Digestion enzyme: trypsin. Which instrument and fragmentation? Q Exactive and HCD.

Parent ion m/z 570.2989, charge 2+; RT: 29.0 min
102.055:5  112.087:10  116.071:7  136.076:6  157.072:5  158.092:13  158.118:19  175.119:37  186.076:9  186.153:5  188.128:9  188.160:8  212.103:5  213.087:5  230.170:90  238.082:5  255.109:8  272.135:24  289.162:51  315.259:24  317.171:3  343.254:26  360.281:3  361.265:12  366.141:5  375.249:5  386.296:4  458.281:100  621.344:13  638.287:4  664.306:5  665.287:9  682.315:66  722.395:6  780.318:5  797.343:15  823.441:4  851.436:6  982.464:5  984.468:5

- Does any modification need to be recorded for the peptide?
  Yes, the peptide is modified: a TMT 6/10/11-plex tag on the N-terminus and deamidation on N2.

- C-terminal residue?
  R = arginine.

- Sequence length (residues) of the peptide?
  7 residues.

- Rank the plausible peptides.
  (tmt)-IN(deam)YTENR (99%)

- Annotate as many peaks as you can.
  458.281 (b2) | 230.170 (cleaved tag) | 682.315 (y5) | 289.162 (y2) | 175.119 (y1) | 343.254 (b1) | 272.135 (y2-NH3) | 315.259 (a1) | 797.343 (y6) | 621.344 (b3) | 158.092 (y1-NH3) | 112.087 (imm R-NH3) | 665.287 (y5-NH3) | 851.436 (b5) | 136.076 (imm Y) | 722.395 (b4) | 102.055 (imm E) | 664.306 (y5-H2O) | 780.318 (y6-NH3) | 823.441 (a5)